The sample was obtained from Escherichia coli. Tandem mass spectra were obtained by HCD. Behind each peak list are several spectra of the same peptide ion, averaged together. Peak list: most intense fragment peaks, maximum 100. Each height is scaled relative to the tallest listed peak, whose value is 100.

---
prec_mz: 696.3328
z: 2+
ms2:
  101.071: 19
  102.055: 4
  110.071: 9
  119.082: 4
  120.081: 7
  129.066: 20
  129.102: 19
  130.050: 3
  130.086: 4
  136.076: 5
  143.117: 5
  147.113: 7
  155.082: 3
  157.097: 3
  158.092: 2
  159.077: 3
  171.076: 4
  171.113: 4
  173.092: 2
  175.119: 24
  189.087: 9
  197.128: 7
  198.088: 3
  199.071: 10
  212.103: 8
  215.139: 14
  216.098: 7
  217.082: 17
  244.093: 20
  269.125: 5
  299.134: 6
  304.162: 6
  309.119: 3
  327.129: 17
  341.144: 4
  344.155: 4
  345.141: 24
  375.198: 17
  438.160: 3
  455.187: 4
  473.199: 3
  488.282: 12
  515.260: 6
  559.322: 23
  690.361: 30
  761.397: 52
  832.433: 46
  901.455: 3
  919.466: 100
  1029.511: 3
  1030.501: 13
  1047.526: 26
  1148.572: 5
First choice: GADTQSAAMALAER 99%
Theoretical neutral mass: 1390.6511 Da
Matched intensity: 79%
Bonds covered: 12 of 13
From protein: Histidine--tRNA ligase (hisS, P60906)
Position in protein: 337-350
Protein's organism: Escherichia coli
Residues the ladder does not order: G1-A2
Marked peaks: 175.119 = y1+ +R | 304.162 = y2+ +E | 375.198 = y3+ +A | 488.282 = y4+ +L | 559.322 = y5+ +A | 690.361 = y6+ +M | 761.397 = y7+ +A | 832.433 = y8+ +A | 919.466 = y9+ +S | 1047.526 = y10+ +Q | 1148.572 = y11+ +T | 129.066 = b2+ +GA | 244.093 = b3+ +D | 345.141 = b4+ +T | 473.199 = b5+ +Q | 158.092 = y1-NH3+ | 901.455 = y9-H2O+ | 1029.511 = y10-H2O+ | 1030.501 = y10-NH3+ | 515.260 = y10-H2O++ | 327.129 = b4-H2O+ | 455.187 = b5-H2O+ | 101.071 = a2+ | 216.098 = a3+ | 159.077 = int. SA | 189.087 = int. DT-CO | 199.071 = int. DT-H2O | 217.082 = int. DT | 102.055 = imm E